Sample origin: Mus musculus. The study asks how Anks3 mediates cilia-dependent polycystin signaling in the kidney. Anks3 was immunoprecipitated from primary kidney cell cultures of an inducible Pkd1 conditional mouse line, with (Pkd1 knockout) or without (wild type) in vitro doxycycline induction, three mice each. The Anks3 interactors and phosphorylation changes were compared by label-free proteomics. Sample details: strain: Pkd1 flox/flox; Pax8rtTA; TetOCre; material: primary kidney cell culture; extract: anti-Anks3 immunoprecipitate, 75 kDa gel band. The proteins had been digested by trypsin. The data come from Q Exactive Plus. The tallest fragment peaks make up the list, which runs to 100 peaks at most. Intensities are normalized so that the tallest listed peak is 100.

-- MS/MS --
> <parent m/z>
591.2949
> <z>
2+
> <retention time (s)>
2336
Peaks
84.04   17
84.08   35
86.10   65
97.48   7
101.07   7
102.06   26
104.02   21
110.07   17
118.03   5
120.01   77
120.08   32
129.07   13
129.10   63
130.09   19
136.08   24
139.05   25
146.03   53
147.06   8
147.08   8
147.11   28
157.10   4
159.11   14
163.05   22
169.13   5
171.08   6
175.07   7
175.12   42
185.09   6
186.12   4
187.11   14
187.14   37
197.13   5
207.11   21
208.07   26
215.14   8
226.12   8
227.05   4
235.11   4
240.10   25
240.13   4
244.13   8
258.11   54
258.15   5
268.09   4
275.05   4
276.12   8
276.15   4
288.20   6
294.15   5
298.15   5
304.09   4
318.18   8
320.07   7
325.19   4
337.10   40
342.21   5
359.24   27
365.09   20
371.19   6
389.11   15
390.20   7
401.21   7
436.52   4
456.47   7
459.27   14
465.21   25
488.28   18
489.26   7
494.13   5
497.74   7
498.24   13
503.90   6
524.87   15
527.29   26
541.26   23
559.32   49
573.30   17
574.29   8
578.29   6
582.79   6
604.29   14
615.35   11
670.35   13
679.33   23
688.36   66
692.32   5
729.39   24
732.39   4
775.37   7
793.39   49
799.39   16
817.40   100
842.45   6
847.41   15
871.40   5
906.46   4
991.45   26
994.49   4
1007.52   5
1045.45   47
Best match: SSTINTIM(+15.99)GNK
Assignment confidence: confident
Runners-up: -
PTMs: oxidation on M8; Calculated mass: 1180.5758 Da; Matched intensity: 26%; Cleavages seen: 7 of 10; Protein: Large subunit GTPase 1 homolog (Lsg1, Q3UM18); Protein positions: 386-396; Neutral mass: 1180.575 Da; Residues whose order the peaks leave open: N5-T6, G9-N10
Assignments: y1 (147.11), y3 (318.18), y4 (465.21), y5 (578.29), y7 (793.39), y8 (906.46), y9 (1007.52), b2 (175.07), b3 (276.12), b6 (604.29), y1-H2O (129.10), y1-NH3 (130.09), y2-NH3 (244.13), y4-CH4SO (401.21), y6-CH4SO (615.35), y7-CH4SO (729.39), y7-H2O (775.37), b3-H2O (258.11), b4-H2O (371.19), a2 (147.08), imm. K-NH3 (84.08), imm. L/I (86.10)